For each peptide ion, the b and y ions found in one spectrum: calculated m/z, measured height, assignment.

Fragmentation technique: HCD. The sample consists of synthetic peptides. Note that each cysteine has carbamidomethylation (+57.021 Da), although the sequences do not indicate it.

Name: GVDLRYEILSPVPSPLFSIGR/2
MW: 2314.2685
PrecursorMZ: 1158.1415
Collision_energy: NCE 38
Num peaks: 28
157.097 65 b2
175.119 229 y1
232.140 101 y2
272.124 207 b3
345.224 69 y3
385.208 50 b4
432.257 86 y4
541.309 180 b5
579.325 54 y5
622.338 18 b11²⁺
789.462 123 y7
833.415 164 b7
876.494 52 y8
946.499 69 b8
966.041 47 y17²⁺
973.547 256 y9
1022.583 999 y18²⁺
1059.583 83 b9
1072.615 94 y10
1146.615 94 b10
1169.668 331 y11
1256.700 292 y12
1342.737 165 b12
1369.784 174 y13
1482.868 101 y14
1526.821 30 b14
1611.911 59 y15
1774.974 74 y16

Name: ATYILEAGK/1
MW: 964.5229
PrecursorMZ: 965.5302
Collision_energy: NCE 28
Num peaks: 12
275.171 458 y3
336.155 537 b3
404.214 728 y4
449.239 999 b4
517.298 863 y5
562.324 336 b5
630.382 219 y6
691.366 460 b6
762.403 223 b7
793.445 117 y7
819.425 108 b8
894.493 120 y8

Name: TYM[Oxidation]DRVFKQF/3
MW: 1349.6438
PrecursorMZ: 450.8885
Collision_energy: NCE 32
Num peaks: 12
166.086 722 y1
265.118 205 b2
294.145 465 y2
412.742 82 y6²⁺
422.240 221 y3
470.256 342 y7²⁺
543.774 999 y8²⁺
569.308 132 y4
625.305 628 y9²⁺
824.478 69 y6
929.419 66 b7
939.505 155 y7